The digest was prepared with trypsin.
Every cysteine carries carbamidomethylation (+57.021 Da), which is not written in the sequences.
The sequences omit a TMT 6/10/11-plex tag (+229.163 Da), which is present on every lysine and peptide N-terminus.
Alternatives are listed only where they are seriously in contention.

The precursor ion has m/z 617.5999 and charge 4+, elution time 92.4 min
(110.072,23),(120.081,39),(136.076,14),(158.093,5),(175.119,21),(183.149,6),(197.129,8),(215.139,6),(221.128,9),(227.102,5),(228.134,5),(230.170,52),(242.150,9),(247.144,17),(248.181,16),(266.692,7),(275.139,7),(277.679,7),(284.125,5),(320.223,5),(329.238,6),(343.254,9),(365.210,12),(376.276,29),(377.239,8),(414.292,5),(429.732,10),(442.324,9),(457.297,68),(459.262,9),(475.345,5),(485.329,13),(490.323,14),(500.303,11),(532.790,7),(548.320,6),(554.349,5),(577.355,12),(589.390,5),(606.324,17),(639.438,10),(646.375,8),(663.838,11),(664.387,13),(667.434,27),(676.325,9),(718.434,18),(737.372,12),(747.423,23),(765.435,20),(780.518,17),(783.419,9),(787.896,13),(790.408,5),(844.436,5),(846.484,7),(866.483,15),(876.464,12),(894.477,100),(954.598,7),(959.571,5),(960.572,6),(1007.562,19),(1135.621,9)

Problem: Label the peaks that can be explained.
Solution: 120.081 (Imm-F), 230.170 (tag ion), 266.692 (y2++), 343.254 (b1), 376.276 (y1), 457.297 (b2), 532.790 (y7++), 554.349 (b3), 606.324 (y8++), 639.438 (a4), 663.838 (y9++), 667.434 (b4), 737.372 (y10++), 780.518 (b5), 787.896 (y11++), 790.408 (y4-NH3), 844.436 (y12++)

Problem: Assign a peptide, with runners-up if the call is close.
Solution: INPLLLTFDFSGICDRK (prob. 0.99)

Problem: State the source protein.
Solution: DUF3747 domain-containing protein (Synpcc7942_1338, Q31NK1), residues 80 to 96 (not unique: other genes encoding it, 1).

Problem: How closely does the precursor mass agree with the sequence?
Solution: A theoretical m/z of 617.6000 puts the error at -0.2 ppm.